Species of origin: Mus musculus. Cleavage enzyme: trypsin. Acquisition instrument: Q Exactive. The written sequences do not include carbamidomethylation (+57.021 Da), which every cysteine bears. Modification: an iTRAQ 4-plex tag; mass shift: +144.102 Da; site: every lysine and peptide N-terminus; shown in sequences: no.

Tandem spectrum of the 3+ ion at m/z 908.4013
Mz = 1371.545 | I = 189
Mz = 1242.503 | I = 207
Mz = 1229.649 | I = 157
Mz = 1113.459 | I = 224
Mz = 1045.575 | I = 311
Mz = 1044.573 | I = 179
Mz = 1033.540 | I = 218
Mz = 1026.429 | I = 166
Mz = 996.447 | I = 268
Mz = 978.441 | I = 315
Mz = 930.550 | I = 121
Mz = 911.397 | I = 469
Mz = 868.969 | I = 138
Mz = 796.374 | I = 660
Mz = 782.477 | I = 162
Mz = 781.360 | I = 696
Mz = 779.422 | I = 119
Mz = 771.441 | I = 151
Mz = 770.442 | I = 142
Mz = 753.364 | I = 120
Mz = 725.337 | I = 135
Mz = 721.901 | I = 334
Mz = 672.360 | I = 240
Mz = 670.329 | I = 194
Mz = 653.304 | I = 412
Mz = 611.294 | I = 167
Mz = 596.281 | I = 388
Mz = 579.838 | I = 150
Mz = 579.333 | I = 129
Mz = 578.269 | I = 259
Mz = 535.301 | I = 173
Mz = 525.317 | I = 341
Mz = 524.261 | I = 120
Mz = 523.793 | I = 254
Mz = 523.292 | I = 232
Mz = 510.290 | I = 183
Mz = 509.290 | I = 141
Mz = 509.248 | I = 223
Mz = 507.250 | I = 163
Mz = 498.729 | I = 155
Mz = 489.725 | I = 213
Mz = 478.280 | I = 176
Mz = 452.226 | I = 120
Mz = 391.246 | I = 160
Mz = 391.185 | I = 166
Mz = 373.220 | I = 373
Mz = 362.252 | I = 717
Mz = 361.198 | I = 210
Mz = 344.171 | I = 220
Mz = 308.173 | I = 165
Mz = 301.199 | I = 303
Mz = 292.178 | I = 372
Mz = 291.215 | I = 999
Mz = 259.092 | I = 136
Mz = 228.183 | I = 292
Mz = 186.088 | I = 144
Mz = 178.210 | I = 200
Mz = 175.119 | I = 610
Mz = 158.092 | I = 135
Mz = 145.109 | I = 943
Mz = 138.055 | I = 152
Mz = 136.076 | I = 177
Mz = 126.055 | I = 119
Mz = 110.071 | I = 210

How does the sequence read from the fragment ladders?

Precursor m/z = 908.4013, charge = 3+, neutral mass = 2722.182 Da.

For the y series, read from the C-terminus and start from water plus a proton (19.018):
y1 175.119: +156.101 = R
y2 361.198: +186.079 = W
y3 524.261: +163.063 = Y
y4 611.294: +87.033 = S
y5 725.337: +114.043 = N
y6 796.374: +71.037 = A
y7 911.397: +115.023 = D
y8 1026.429: +115.032 = D
y9 1113.459: +87.030 = S
y10 1242.503: +129.044 = E
y11 1371.545: +129.042 = E
Step from the final y ion to the whole peptide (MH+): 1351.64 = an unread stretch

b fragments, read from the N-terminus, starting with one proton (1.007):
b1 308.173: +307.166 = Y with the terminal +144.10
b3 452.226: +144.053 = a mass that would fit G + S
b4 509.248: +57.022 = G
b5 596.281: +87.033 = S
b6 653.304: +57.023 = G
b7 781.360: +128.056 = Q
b9 996.447: +215.087 = a mass that would fit N + T, or Q + S

b 996.447 plus y 1371.545 differs from the neutral mass plus two protons by 356.20 = an unread stretch

Putting the steps together: Y[144.053 Da]GSGQ[215.087 Da][356.20 Da]EESDDANSYWR. This is not a full sequence.

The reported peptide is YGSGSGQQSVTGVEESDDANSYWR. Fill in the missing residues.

The gap of 144.053 is GS, calculated 144.053.
The gap of 215.087 is QS, calculated 215.091.
The gap of 356.20 is VTGV, calculated 356.206.
Calculated mass 2722.186 Da; observed 2722.182 Da.

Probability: 0.99
Explained peaks: 175.119 -> y1, 361.198 -> y2, 524.261 -> y3, 611.294 -> y4, 725.337 -> y5, 796.374 -> y6, 911.397 -> y7, 1026.429 -> y8, 1113.459 -> y9, 1242.503 -> y10, 1371.545 -> y11, 308.173 -> b1, 452.226 -> b3, 509.248 -> b4, 596.281 -> b5, 653.304 -> b6, 781.360 -> b7, 996.447 -> b9, 158.092 -> y1-NH3, 344.171 -> y2-NH3, 578.269 -> b5-H2O, 978.441 -> b9-H2O, 753.364 -> a7, 136.076 -> Imm-Y, 145.109 -> intact tag